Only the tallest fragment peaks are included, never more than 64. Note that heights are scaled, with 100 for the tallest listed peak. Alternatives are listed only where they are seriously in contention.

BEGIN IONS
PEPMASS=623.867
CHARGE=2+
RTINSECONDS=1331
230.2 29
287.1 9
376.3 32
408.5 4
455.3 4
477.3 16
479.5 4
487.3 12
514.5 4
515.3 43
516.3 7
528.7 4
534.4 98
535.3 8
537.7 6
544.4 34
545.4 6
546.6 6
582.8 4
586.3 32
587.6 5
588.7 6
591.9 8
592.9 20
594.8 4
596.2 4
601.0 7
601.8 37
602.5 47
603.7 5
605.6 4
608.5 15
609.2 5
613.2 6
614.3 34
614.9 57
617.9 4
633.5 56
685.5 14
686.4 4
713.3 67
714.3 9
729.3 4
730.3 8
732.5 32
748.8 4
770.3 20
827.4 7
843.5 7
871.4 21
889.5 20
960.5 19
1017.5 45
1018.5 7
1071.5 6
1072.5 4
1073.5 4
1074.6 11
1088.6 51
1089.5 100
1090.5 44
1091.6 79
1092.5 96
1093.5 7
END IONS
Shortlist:
1. [TMT6plex]-GC[Nethylmaleimide]VVGTK[TMT6plex] (secure)
Matched intensity: 43%
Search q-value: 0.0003
Observed mass: 1245.719 Da
Stretches of unproven order: none
Fragment annotation: b1 = 287.1, y1 = 376.3, y2 = 477.3, a2 = 487.3, b2 = 515.3, y3 = 534.4, y3 13C = 535.3, a3 = 586.3, b3 = 614.3, prec-H2O++ = 614.9, y4 = 633.5, a4 = 685.5, b4 = 713.3, b4 13C = 714.3, y5 = 732.5, b5 = 770.3, a6 = 843.5, b6 = 871.4, y6 = 960.5

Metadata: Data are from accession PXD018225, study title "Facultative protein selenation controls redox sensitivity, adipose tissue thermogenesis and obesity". Derived from Mus musculus. Digestion of the proteins employed trypsin. Mass spectrometer: LTQ Orbitrap Velos. Fragmentation method: CID. Fragment tolerance: 0.5 m/z.